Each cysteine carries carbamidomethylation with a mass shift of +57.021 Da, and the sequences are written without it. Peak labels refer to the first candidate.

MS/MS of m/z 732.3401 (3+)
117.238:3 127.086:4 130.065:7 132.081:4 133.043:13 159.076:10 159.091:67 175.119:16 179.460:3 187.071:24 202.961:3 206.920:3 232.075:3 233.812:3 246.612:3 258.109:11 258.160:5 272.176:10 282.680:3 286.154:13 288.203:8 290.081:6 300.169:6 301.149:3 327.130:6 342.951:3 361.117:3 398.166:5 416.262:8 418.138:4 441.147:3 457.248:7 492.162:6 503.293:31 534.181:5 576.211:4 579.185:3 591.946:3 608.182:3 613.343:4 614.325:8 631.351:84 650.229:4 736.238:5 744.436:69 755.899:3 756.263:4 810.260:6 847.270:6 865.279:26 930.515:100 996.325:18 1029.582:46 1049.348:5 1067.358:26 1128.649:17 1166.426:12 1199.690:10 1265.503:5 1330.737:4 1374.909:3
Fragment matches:
ion	m/z
y_1	175.119
y_2	288.203
y_3	416.262
y_4	503.293
y_5	631.351
y_6	744.436
y_7	930.515
y_8	1029.582
y_9	1128.649
y_10	1199.690
y_11	1330.737
b_2	187.071
b_3	258.109
b_4	418.138
b_6	576.211
b_7	736.238
b_8	865.279
b_9	996.325
b_10	1067.358
b_11	1166.426
b_12	1265.503
y_5-18	613.343
y_5-17	614.325
y_7-17^2	457.248
b_8-18	847.270
b_10-18	1049.348
a_2	159.076
internal AC	232.075
internal VW-28	258.160
internal WI-28	272.176
internal VW	286.154
internal CE	290.081
internal WI	300.169
internal ACE	361.117
Imm-C(cam)	133.043
Imm-W	159.091
Best match: DAACSACEMAVVWIQSQLR
Confidence: 99%
PTMs: only the fixed ones; Error: +0.7 ppm; Order taken from the database: D1-A2, S5-A6

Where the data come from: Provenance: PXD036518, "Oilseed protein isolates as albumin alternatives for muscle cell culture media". Sample conditions: organism: Brassica napus; material: rapeseed protein isolate; extract: alkaline extraction, acid precipitation, soluble at pH 7.2, ultrafiltration 3 kDa. Protease used: trypsin. Acquired on Orbitrap Exploris 480 with HCD.